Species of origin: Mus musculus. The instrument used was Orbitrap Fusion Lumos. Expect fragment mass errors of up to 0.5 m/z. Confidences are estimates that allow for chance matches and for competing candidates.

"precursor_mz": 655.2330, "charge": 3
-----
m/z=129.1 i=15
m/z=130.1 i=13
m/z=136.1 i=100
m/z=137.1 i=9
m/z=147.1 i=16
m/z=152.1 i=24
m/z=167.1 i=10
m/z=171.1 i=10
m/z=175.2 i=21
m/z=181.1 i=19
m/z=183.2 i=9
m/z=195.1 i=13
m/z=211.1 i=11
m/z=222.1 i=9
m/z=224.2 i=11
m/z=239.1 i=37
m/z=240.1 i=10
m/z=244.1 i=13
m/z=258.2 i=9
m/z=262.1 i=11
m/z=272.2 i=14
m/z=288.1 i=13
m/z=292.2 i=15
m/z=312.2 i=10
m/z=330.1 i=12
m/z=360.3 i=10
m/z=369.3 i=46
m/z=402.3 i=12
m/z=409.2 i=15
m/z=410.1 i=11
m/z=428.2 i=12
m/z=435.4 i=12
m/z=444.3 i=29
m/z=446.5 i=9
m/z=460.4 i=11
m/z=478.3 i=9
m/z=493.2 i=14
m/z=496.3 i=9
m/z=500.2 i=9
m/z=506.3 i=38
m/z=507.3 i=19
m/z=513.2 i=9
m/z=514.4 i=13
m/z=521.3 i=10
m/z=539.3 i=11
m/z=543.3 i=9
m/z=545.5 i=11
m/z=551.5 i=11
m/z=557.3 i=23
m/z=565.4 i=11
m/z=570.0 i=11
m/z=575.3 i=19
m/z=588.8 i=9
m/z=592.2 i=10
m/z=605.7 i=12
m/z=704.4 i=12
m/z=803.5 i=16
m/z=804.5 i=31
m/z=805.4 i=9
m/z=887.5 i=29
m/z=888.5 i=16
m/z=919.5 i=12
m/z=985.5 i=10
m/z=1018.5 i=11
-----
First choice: THSTSS[Phospho]SIGS[Phospho]GES[Phospho]PFSR [tentative]; THS[Phospho]TSSSIGS[Phospho]GES[Phospho]PFSR [doubtful]; THSTS[Phospho]SSIGS[Phospho]GES[Phospho]PFSR [doubtful]; THSTSSS[Phospho]IGS[Phospho]GES[Phospho]PFSR [doubtful]
Observed mass: 1962.677 Da
Fragment matches, taking the likeliest candidate:
175.2 y1
262.1 y2
409.2 y3
506.3 y4
239.1 b2
244.1 y2-H2O
575.3 y5-H3PO4
704.4 y6-H3PO4
493.2 y9-H3PO4++
496.3 b5-H2O
292.2 b6-H3PO4++
211.1 a2